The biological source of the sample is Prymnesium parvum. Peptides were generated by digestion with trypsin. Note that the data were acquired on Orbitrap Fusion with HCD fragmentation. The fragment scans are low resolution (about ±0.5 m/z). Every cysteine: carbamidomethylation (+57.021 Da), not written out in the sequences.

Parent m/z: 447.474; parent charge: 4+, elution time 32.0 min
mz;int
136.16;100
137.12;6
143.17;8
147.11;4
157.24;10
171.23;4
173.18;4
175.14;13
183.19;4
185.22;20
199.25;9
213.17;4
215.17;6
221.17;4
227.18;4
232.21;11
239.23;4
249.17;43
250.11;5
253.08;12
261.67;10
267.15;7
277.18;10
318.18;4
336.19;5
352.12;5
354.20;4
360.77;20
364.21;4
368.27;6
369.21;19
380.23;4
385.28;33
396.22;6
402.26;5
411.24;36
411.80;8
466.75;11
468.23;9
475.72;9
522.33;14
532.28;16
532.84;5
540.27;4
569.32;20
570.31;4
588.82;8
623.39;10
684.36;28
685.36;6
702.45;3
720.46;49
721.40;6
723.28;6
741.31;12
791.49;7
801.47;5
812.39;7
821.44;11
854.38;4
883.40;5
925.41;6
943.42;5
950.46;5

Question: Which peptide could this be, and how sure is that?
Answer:
1. AATDHADSNLAPTHPIR, probability 0.99

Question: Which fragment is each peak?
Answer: [(175.14, "y1"), (385.28, "y3"), (522.33, "y4"), (261.67, "y4(2+)"), (623.39, "y5"), (720.46, "y6"), (360.77, "y6(2+)"), (791.49, "y7"), (396.22, "y7(2+)"), (369.21, "y10(3+)"), (143.17, "b2"), (883.40, "b9"), (368.27, "y3-17"), (702.45, "y6-18"), (468.23, "a5 or b14(3+)"), (741.31, "b15-18(2+) or a8"), (721.40, "y6 13C")]

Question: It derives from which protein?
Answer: 14-3-3 domain-containing protein (AB1Y20_000121, A0AB34K6X7), residues 157 to 173.

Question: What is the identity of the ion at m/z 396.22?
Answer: m/z 396.22 is assigned as y7(2+), that is, the last 7 residues (APTHPIR), charge 2+.

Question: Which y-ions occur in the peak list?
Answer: y1, y3, y4, y5, y6, y7 and y10.

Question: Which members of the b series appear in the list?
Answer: b2 and b9.